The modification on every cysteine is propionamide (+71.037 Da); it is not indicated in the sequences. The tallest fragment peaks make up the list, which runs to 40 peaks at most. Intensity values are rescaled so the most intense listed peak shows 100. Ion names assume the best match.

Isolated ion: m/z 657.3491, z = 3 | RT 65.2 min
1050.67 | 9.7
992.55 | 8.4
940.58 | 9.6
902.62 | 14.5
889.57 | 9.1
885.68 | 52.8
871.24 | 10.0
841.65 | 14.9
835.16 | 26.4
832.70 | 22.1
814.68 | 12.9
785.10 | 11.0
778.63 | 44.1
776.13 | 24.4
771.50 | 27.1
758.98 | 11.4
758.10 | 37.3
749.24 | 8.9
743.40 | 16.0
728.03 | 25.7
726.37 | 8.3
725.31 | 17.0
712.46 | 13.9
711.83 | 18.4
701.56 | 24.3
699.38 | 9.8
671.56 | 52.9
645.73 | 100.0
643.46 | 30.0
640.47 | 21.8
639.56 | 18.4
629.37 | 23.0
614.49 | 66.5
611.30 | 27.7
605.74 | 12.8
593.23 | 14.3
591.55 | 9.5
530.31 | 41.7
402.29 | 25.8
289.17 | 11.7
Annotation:
- y(2) +NR, 289.17
- y(3) +L, 402.29
- y(4) +Q, 530.31
- y(5) +L, 643.46
- y(6) +Q, 771.50
- y(7) +M, 902.62
- y(10)++ +PDL, 614.49
- y(11)++ +N, 671.56
- y(12)++ +I, 728.03
- y(13)++ +T, 778.63
- y(14)++ +I, 835.16
- y(15)++ +T, 885.68
- b(6), 629.37
- b(7) +N, 743.40
- b(14)++, 785.10
- b(15)++ +L, 841.65
- b(6)-H2O, 611.30
- b(11)-H2O++, 591.55
- b(14)-H2O++, 776.13
- b(15)-H2O++, 832.70
- b(16)-H2O++, 889.57
First choice: AETITINPDLMQLQLNR
Chance of being right: 0.99
Close rivals: none
PTMs: none | Formula: C84H144N24O28S | Calculated monoisotopic mass: 1969.0303 Da | Error: -2.4 ppm | Share of listed intensity explained: 61% | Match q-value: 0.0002 | Precursor neutral mass: 1969.025 Da | Residues whose order the peaks leave open: A1-E2, P8-L10, N16-R17

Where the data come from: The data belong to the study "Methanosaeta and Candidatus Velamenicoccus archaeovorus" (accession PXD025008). The sample: run type: fraction series; organism: Methanosaeta and Candidatus Velamenicoccus archaeovorus (enrichment culture); material: cells; medium: methanogenic medium with limonene as carbon source; extract: 10 000 S pellet (10kS cells); fraction: gel slice 02. Protein cleavage by trypsin. Instrument used: LTQ Orbitrap Velos. Fragmentation used: CID. Fragment m/z values are accurate only to about 0.5.